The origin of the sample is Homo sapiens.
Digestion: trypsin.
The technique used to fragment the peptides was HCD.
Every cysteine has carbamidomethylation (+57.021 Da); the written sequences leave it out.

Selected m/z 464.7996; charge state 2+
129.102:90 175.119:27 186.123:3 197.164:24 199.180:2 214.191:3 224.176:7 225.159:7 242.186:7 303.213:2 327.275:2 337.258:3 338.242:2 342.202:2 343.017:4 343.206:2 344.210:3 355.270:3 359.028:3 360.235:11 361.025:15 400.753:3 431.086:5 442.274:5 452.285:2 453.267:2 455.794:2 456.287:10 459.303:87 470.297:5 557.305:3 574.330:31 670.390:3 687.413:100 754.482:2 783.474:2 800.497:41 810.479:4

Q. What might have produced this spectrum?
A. KILDVGKR (secure)

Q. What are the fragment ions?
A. y1 = 175.119 | int(GK) = 186.123 | a2 = 214.191 | b2-H2O = 224.176 | b2-NH3 = 225.159 | b2 = 242.186 | y2 = 303.213 | a3 = 327.275 | b3-H2O = 337.258 | b3-NH3 = 338.242 | int(ILD) = 342.202 | y3-NH3 = 343.206 | y6++ = 344.210 | b3 = 355.270 | y3 = 360.235 | y7++ = 400.753 | y4-NH3 = 442.274 | b4-H2O = 452.285 | b4-NH3 = 453.267 | precursor-H2O++ = 455.794 | precursor-NH3++ = 456.287 | y4 = 459.303 | b4 = 470.297 | y5-NH3 = 557.305 | y5 = 574.330 | y6-NH3 = 670.390 | y6 = 687.413 | b7 = 754.482 | y7-NH3 = 783.474 | y7 = 800.497

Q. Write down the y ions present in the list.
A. y1, y2, y3, y4, y5, y6 and y7.

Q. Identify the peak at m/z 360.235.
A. Ion y3 is the peak at m/z 360.235: the last 3 residues (GKR), charge 1+.

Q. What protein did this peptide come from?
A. RWD domain-containing protein 2A (RWDD2A, Q9UIY3), residues 173 to 180.

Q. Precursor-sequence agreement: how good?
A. The error is -2.0 ppm relative to the theoretical m/z of 464.8006.